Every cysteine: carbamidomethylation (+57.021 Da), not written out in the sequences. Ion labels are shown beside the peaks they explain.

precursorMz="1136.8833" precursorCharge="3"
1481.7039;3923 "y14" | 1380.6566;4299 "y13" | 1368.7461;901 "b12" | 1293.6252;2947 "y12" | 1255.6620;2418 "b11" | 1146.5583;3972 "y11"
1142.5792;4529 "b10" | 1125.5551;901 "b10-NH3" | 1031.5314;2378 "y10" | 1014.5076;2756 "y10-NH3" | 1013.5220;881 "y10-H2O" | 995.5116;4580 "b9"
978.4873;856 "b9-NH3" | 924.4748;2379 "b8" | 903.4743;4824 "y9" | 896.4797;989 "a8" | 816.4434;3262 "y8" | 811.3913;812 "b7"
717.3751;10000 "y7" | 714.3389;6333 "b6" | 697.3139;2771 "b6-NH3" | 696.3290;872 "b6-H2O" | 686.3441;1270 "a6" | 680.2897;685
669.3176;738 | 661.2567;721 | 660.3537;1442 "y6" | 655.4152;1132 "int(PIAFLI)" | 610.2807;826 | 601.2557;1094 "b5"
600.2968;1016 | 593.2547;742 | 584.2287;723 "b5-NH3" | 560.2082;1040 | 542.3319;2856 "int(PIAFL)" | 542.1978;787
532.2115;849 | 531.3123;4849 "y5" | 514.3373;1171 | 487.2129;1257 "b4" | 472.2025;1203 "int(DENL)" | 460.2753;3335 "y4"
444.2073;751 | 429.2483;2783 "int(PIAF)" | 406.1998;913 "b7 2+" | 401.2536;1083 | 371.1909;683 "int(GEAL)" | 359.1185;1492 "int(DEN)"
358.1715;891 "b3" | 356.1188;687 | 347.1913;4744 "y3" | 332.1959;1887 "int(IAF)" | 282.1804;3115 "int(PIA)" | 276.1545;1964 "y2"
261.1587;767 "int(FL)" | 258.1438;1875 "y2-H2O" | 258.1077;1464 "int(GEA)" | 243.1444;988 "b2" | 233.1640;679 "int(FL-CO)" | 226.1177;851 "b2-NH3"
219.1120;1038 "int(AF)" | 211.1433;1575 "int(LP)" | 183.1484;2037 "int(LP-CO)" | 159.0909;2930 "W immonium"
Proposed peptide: NKDENLPIAFLISGDGGWTSFDQSVGEALAEK - almost certain
Modifications: none; Molecular formula: C151H230N38O52; Share of listed intensity explained: 91%; Protein match: Virulence factor family protein (Fjoh_3189, A5FF16); Location: 283-314; Measured neutral mass: 3407.628 Da; Order taken from the database: N1-K2, S13-W18, E31-K32

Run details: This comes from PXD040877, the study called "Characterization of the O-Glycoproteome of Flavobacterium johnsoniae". The sample was prepared from Flavobacterium johnsoniae UW101. Conditions of this sample: strain: UW101; material: soluble fraction; extract: SDS-PAGE gel bands, trypsin digest. Enzyme: trypsin. Data acquired on Orbitrap Fusion Lumos.